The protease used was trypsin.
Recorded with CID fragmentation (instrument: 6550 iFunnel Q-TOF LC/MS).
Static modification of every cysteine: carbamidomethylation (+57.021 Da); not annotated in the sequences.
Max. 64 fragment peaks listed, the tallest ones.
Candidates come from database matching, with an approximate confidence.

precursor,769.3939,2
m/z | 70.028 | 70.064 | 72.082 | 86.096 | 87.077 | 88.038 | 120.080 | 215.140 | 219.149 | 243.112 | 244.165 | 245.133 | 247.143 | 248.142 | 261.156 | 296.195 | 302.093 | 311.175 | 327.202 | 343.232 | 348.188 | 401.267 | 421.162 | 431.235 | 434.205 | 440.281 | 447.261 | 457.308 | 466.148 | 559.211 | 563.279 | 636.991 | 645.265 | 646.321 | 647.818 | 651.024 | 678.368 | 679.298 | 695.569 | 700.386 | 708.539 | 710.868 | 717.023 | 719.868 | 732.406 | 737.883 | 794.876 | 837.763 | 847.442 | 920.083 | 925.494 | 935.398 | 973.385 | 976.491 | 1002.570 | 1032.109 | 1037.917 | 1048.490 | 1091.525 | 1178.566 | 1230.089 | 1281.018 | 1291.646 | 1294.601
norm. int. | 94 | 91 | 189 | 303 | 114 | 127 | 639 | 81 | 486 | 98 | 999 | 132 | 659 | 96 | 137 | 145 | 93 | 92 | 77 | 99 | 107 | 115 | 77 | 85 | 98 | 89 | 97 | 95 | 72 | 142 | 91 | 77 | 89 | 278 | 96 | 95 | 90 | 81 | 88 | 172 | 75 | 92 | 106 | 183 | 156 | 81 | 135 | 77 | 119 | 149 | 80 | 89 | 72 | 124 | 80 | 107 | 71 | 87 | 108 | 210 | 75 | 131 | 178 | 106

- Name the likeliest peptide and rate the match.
  VFISDEFDELVPK
Probability correct: 0.99

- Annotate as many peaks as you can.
  - y2, 244.165
- b2, 247.143
- immonium F, 120.080
- a2, 219.149
- immonium L/I, 86.096
- y11++, 646.321
- y10, 1178.566
- immonium V, 72.082
- y12++, 719.868
- y11, 1291.646
- y6, 700.386
- immonium D, 88.038
- y8, 976.491
- y7, 847.442
- y9, 1091.525
- b11, 1294.601
- y3, 343.232
- b4, 447.261
- immonium P, 70.064
- b8-H2O, 935.398

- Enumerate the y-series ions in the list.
  y2, y3, y6, y7, y8, y9, y10, y11 and y12.

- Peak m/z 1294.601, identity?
  The annotation at m/z 1294.601 is b11, which stands for the first 11 residues (VFISDEFDELV), charge 1+.

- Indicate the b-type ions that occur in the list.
  b2, b4 and b11.